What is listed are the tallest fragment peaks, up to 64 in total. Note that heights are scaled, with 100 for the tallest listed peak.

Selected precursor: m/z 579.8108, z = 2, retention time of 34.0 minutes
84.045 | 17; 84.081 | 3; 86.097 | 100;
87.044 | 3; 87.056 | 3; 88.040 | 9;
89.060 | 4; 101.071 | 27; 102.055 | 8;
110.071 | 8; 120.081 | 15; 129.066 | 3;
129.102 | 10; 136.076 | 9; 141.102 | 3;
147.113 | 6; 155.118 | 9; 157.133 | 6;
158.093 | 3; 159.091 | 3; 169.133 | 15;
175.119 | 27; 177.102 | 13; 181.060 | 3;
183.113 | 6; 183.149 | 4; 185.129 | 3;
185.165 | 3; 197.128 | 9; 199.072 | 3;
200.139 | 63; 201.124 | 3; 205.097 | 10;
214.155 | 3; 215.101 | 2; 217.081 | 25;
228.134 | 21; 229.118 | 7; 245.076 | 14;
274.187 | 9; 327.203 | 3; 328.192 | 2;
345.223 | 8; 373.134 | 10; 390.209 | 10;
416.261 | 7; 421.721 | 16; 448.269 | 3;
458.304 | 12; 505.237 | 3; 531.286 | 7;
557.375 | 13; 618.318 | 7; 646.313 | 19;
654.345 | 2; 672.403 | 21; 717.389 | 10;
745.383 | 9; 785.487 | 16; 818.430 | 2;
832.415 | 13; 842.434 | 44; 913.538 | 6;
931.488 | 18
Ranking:
* NIVDVLDSQR	very strong, 99%
Chemical formula: C48H83N15O18; Monoisotopic mass: 1157.6041 Da; Precursor error: +2.6 ppm; Intensity explained: 44%; Cleavages seen: 7 of 9
What each peak is: 84.045 [immonium Q-NH3]; 86.097 [immonium L/I]; 87.056 [a1]; 88.040 [immonium D]; 101.071 [immonium Q]; 158.093 [y1-NH3]; 175.119 [y1]; 200.139 [a2]; 228.134 [b2]; 327.203 [b3]; 390.209 [y3]; 505.237 [y4]; 618.318 [y5]; 717.389 [y6]; 832.415 [y7]; 931.488 [y8]

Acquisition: The digesting enzyme was trypsin. The measurements were made on Q Exactive.